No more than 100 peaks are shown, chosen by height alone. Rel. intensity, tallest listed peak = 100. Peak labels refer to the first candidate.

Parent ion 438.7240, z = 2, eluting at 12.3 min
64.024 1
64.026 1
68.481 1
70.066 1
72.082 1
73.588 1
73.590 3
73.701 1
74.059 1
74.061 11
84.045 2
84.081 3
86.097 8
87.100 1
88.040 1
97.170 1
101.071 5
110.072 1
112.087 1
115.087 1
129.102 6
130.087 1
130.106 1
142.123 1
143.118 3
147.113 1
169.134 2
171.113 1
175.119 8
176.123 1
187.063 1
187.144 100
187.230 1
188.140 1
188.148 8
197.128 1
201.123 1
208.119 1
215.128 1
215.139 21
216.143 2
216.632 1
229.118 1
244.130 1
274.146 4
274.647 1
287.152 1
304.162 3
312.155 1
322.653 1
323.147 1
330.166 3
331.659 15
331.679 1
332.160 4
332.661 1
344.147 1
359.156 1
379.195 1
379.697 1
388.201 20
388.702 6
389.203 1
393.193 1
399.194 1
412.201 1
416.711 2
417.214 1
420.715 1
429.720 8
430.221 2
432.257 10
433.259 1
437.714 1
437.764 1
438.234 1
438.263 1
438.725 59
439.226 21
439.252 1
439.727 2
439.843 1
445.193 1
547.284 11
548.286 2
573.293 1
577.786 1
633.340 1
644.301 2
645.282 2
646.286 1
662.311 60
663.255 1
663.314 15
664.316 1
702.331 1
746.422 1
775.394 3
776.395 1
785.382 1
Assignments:
m/z 175.119: y1 +R
m/z 304.162: y2 +E
m/z 432.257: y3 +K
m/z 547.284: y4 +D
m/z 274.146: y4++
m/z 662.311: y5 +D
m/z 331.659: y5++
m/z 775.394: y6 +L
m/z 388.201: y6++
m/z 215.139: b2 +TL
m/z 330.166: b3 +D
m/z 445.193: b4 +D
m/z 573.293: b5 +K
m/z 702.331: b6 +E
m/z 644.301: y5-H2O
m/z 645.282: y5-NH3
m/z 322.653: y5-H2O++
m/z 323.147: y5-NH3++
m/z 379.195: y6-H2O++
m/z 197.128: b2-H2O
m/z 312.155: b3-H2O
m/z 74.061: a1
m/z 187.144: a2
m/z 429.720: p-H2O++
m/z 438.725: p++
m/z 201.123: int(LD-CO)
m/z 229.118: int(LD)
m/z 244.130: int(DK)
m/z 344.147: int(LDD)
m/z 359.156: int(DDK)
m/z 84.045: E-H2O immonium
m/z 84.081: K-NH3 immonium
m/z 86.097: L/I immonium
m/z 88.040: D immonium
m/z 112.087: R-NH3 immonium
m/z 87.100: L/I immonium isotope
m/z 176.123: y1 isotope
m/z 188.148: a2 isotope
m/z 216.143: b2 isotope
m/z 274.647: y4++ isotope
m/z 332.160: y5++ isotope
m/z 332.661: y5++ 2nd isotope
m/z 388.702: y6++ isotope
m/z 389.203: y6++ 2nd isotope
m/z 430.221: p-H2O++ isotope
m/z 433.259: y3 isotope
m/z 439.226: p++ isotope
m/z 439.727: p++ 2nd isotope
m/z 548.286: y4 isotope
m/z 646.286: y5-NH3 isotope
m/z 663.314: y5 isotope
m/z 664.316: y5 2nd isotope
m/z 776.395: y6 isotope
Sequences that fit: {"TLDDKER": 0.99}
Modifications: none
Calculated monoisotopic mass: 875.4349 Da
Error: -1.6 ppm
Backbone bonds with an ion: 6 of 6
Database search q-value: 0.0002
Order not fixed by the main ion series: none

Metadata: Taxonomy: Drosophila melanogaster. Conditions of this sample: strain: S2R+; material: cells; genotype: control knockdown (lacZ dsRNA). The proteins had been digested by trypsin. Acquired on Q Exactive Plus with HCD.